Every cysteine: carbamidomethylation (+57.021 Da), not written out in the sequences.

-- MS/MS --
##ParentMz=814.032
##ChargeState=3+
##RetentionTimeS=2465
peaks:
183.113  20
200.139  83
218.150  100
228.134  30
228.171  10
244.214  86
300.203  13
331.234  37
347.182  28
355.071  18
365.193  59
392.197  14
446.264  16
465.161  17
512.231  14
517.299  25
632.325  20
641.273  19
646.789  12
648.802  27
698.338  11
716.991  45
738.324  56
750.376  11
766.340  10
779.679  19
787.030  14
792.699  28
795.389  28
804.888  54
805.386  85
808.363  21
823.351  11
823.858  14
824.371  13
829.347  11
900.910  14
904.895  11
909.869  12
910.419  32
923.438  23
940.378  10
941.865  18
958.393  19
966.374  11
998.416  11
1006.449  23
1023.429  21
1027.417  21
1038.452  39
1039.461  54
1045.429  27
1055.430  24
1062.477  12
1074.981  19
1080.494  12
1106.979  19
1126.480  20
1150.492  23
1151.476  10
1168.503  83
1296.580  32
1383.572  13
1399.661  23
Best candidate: NLHM[+15.9949]ETSESVKEEDYDADIAK (99%)
Mods: oxidation on M4
Molecular formula: C101H158N26O42S
Calculated monoisotopic mass: 2439.0748 Da
Matched intensity: 67%
Bond coverage: 17 of 20
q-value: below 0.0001
Protein: Transmembrane protein (EHI_153160, C4LSA8)
Residues: 103-123
Order taken from the database: N1-L2, T6-S7, A20-K21
Annotated peaks: y2 (218.150), a2 (200.139), y10 (1168.503), b3 (365.193), y19^3 (738.324), y9 (1039.461), y18^2 (1038.452), y3 (331.234), y11 (1296.580), y8 (910.419), b2 (228.134), b3-H2O (347.182), y7 (795.389), precursor-CH4SO^3 (792.699), b9 (1045.429), y11^2 (648.802), y5 (517.299), b18^2 (1055.430), y10-H2O (1150.492), y18-CH4SO^2 (1006.449), b9-H2O (1027.417), precursor-NH3^3 (808.363), b10-H2O (1126.480), y6 (632.325), y19^2 (1106.979), b5 (641.273), y19-CH4SO^2 (1074.981), b8 (958.393), int DYDA (465.161), y4 (446.264), b4 (512.231), b14^2 isotope (823.858), b10-CH4SO (1080.494), b7 (829.347), b14^2 (823.351), b15^2 (904.895), y12^2 (698.338), int VK (228.171), b8-H2O (940.378), y10-NH3 (1151.476)

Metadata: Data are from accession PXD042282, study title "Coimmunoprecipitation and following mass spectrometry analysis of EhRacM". Sample organism: Entamoeba histolytica HM-1:IMSS. enzyme=trypsin. Acquisition instrument: Orbitrap Fusion Lumos.